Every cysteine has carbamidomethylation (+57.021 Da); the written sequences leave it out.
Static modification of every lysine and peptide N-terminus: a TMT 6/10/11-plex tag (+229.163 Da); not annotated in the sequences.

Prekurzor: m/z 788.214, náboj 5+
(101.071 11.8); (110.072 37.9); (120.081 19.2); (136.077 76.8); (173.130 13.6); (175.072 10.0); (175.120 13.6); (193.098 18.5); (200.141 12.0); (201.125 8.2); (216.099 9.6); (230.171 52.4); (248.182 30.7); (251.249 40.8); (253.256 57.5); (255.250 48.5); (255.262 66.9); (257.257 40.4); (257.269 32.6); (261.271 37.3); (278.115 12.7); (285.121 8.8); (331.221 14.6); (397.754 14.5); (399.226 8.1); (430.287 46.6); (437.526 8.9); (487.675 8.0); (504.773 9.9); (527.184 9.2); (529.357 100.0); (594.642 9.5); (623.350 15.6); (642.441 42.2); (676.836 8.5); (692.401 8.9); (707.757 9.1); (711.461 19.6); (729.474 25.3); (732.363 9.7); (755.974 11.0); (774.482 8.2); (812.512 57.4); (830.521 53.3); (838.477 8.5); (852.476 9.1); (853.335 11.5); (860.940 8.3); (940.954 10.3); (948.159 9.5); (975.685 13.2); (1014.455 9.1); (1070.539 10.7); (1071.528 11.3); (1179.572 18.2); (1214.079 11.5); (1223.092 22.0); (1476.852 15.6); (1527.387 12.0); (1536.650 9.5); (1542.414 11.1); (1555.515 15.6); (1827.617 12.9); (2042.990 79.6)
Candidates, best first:
#1 TVVLSTVSSGYGLSSQVFDFSWDAERDQNKR (90%)
Chemical formula: C168[13C]8H272N44[15N]2O56
Matched intensity: 49%
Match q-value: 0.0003
Protein match: VWFD domain-containing protein (MGAL_10B092382A, A0A8B6HNF8)
Species: Mytilus galloprovincialis
Stretches of unproven order: V7-Q16, F18-D23, A24-D27, Q28-K30
Identified fragments:
imm(Q) 101.07
imm(F) 120.08
imm(Y) 136.08
internal LS-CO 173.13
internal SS 175.07
y1 175.12
internal LS 201.13
internal SQ 216.10
intact tag 230.17
internal GYG 278.12
b1 331.22
b2 430.29
b3 529.36
y8++ 623.35
b4 642.44
b5-H2O 711.46
b5 729.47
y4 774.48
b6-H2O 812.51
b6 830.52
y15++ 1071.53
y18-NH3++ 1214.08
y14 2042.99

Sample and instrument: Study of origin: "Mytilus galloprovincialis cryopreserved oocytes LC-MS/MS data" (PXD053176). The sample was obtained from Mytilus galloprovincialis. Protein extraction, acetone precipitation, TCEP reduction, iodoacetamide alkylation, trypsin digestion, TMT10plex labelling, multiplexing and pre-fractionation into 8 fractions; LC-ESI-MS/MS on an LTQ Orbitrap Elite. The digestion used trypsin. For these measurements the instrument was LTQ Orbitrap Elite.